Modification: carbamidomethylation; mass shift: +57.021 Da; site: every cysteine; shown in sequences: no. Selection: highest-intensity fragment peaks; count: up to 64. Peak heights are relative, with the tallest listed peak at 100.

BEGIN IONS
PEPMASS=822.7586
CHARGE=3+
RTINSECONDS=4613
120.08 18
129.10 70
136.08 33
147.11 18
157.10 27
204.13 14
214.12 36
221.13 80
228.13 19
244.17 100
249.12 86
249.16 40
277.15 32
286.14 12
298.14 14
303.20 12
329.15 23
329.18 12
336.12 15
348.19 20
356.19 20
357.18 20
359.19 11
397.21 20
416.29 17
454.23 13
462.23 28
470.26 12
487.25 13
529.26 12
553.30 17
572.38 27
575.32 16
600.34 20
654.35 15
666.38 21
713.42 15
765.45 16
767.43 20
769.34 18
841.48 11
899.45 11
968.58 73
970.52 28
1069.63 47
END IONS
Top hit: (+43.01)-IGDYVQQHGGVSLVEQLLQDPK
Match probability: 99%
Mods: carbamylation on the N-terminus; Formula: C108H172N30O36; Calculated mass: 2465.2551 Da; Error: -0.4 ppm; Explained intensity: 40%; Cleavages seen: 11 of 21; From protein: Histidine--tRNA ligase, cytoplasmic (HARS1, P12081); Taxon: Homo sapiens; Observed mass: 2465.254 Da; Residues the ladder does not order: Y4-V14
Peak assignments: 129.10: a(1), 136.08: imm. Y, 147.11: y(1), 157.10: b(1), 214.12: b(2), 244.17: y(2), 329.15: b(3), 336.12: int GDY, 356.19: int VQQ, 357.18: int VEQ, 359.19: y(3), 454.23: int LQDP, 470.26: int LVEQ, 487.25: y(4), 600.34: y(5), 713.42: y(6), 841.48: y(7), 970.52: y(8)

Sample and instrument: The sample originates from Homo sapiens. Protease used: trypsin. The data were collected using HCD fragmentation.